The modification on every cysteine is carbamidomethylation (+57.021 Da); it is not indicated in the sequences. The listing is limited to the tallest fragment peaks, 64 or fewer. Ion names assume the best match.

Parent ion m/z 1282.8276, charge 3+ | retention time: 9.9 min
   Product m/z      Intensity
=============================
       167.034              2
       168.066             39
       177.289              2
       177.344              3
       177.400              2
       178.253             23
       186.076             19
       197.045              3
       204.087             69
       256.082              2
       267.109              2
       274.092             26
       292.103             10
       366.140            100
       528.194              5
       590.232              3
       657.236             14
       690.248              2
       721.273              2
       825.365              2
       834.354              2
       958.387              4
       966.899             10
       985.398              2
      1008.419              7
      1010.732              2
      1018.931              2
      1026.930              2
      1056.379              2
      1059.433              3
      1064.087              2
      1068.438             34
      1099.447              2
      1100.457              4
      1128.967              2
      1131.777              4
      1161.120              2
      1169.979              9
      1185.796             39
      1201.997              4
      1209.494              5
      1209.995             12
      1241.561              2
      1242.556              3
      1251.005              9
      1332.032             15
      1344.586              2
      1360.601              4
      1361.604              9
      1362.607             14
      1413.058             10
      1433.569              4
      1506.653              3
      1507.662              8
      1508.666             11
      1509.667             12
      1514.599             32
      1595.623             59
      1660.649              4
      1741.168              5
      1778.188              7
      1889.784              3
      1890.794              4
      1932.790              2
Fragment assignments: oxonium HexNAc-2H2O = 168.07 | oxonium HexNAc-H2O = 186.08 | oxonium HexNAc = 204.09 | b2 = 267.11 | oxonium NeuAc-H2O = 274.09 | oxonium NeuAc = 292.10 | oxonium HexHexNAc = 366.14 | oxonium Hex2HexNAc = 528.19 | b5 = 590.23 | oxonium HexHexNAcNeuAc = 657.24 | b6 = 721.27 | y7 = 825.37 | b7 = 834.35 | Y0^2 = 966.90 | y8 = 985.40 | Y1^2 = 1068.44 | y9 = 1099.45 | Y2^2 = 1169.98 | b10 = 1209.49 | Y3^2 = 1251.01 | Y4^2 = 1332.03 | Y5^2 = 1413.06 | Y0 = 1932.79
Best candidate: HEEGHMLNCTCFGQGR carrying about 1914 Da of N-glycan of unsettled composition, fairly high, 90%

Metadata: The sample comes from Homo sapiens. Protein cleavage by trypsin. Which instrument and fragmentation? Orbitrap Fusion Lumos and HCD.